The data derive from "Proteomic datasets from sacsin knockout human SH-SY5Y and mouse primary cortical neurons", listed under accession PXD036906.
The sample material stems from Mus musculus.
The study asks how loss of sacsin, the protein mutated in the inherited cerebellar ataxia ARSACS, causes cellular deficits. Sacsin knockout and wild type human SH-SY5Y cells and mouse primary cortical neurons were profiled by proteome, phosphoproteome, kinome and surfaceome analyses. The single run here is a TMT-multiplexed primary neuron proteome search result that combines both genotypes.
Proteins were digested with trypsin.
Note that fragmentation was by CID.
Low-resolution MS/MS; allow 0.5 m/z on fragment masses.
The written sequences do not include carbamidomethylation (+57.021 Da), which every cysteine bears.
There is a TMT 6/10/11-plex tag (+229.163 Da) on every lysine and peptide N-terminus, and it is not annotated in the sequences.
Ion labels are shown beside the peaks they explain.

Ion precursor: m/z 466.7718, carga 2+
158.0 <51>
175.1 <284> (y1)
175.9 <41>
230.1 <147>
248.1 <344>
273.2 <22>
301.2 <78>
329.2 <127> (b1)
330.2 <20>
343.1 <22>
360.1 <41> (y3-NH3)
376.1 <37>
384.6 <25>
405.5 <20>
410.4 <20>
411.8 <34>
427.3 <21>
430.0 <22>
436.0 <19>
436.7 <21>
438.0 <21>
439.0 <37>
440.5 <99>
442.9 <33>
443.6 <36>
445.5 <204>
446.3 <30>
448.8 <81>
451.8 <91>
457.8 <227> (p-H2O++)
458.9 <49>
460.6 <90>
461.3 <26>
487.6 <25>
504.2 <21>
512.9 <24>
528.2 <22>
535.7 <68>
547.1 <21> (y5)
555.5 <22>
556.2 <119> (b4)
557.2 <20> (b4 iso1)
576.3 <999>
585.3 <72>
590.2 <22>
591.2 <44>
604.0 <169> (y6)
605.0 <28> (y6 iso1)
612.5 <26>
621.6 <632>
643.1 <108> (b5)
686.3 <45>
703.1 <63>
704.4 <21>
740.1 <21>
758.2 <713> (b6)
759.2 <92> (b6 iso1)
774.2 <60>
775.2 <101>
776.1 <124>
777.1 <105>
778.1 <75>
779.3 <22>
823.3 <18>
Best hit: VGGLSDR, 99%
Mods: only the fixed ones | Monoisotopic mass: 931.5290 Da | Share of listed intensity explained: 31% | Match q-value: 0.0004 | From protein: NAD(P)H oxidoreductase RTN4IP1, mitochondrial (Rtn4ip1, A0A0R4J0S3) | Protein positions: 195-201 | Organism: Mus musculus | Neutral mass: 931.529 Da